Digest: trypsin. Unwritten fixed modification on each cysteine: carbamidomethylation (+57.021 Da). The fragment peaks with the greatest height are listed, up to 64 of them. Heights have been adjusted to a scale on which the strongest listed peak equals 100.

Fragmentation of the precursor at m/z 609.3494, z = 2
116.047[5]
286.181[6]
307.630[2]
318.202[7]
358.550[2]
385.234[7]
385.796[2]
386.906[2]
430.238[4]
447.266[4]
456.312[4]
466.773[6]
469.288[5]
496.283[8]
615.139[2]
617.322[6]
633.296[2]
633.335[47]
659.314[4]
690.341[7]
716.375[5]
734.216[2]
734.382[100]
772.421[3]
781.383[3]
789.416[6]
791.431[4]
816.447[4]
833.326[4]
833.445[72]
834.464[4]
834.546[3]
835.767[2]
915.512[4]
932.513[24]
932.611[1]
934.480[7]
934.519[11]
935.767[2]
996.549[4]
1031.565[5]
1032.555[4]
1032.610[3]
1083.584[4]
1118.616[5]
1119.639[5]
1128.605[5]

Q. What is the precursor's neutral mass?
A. In daltons, 1216.684, from (m/z − 1.00728) × 2.

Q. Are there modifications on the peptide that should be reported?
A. Modifications to report: none.

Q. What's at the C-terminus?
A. Arginine, R.

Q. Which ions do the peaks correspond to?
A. 286.181 b3+ | 430.238 y4-NH3+ | 447.266 y4+ | 633.335 y6+ | 716.375 y7-H2O+ | 734.382 y7+ | 833.445 y8+ | 932.513 y9+ | 1031.565 y10+ | 1118.616 y11+

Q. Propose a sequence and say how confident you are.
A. VSVVVTGEGSKR (confidence 0.99)

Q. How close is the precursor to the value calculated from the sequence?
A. Theoretical m/z = 609.3461, thus error = +5.5 ppm.

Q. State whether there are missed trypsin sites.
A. 1 skipped, after K11.

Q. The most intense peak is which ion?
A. Peak at m/z 734.382, assigned y7+: the last 7 residues (TGEGSKR), charge 1+.